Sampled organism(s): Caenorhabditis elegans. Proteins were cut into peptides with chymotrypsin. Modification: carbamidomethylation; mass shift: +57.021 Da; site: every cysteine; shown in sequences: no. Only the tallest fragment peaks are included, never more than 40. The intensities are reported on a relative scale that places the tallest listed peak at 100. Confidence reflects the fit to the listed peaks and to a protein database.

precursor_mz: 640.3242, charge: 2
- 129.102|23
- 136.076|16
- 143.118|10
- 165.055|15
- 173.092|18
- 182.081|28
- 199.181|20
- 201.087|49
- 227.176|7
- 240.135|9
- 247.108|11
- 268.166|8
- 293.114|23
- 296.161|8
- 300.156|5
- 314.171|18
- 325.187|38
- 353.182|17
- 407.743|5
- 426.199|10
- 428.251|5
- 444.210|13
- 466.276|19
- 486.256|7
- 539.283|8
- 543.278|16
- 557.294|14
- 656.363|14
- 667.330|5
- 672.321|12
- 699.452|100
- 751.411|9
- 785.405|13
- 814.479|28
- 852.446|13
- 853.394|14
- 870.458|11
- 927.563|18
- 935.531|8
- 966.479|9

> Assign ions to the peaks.
- y(1), 182.081
- y(5), 667.330
- y(7), 853.394
- y(8), 966.479
- b(2), 201.087
- b(3), 314.171
- b(8), 870.458
- y(2)-18, 293.114
- b(3)-18, 296.161
- b(8)-18, 852.446
- a(2), 173.092
- LGE internal, 300.156
- LGEK internal, 428.251
- GEKE internal, 444.210
- EKEV internal, 486.256
- imm Y, 136.076

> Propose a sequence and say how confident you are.
EAILGEKEVEY (99%)

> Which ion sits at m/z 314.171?
You are looking at b(3) at m/z 314.171, which corresponds to the first 3 residues (EAI), charge 1+.

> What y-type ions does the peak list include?
y1, y5, y7 and y8.

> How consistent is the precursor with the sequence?
With a calculated m/z of 640.3245, the error comes to -0.4 ppm.